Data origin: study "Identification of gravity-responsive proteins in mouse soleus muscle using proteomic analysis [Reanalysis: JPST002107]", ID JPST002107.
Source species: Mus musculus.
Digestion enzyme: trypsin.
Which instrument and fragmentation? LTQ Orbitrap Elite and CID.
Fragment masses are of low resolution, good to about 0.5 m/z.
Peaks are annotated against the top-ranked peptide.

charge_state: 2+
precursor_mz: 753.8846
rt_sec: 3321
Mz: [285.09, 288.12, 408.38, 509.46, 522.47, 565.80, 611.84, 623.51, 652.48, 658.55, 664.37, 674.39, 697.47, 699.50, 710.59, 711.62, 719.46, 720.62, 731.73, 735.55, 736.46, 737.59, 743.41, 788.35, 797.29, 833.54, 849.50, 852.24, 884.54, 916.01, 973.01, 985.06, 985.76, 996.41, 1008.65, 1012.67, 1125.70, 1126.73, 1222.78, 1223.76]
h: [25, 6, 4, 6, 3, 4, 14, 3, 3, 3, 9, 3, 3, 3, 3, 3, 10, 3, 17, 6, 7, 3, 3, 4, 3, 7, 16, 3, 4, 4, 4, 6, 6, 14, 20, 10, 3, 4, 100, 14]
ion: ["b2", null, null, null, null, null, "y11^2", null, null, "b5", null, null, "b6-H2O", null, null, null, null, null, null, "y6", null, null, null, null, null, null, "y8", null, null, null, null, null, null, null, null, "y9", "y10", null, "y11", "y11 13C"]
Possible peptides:
1. (+57.02)-VQPIYGGTNEIMK	35%
Measured neutral mass: 1505.755 Da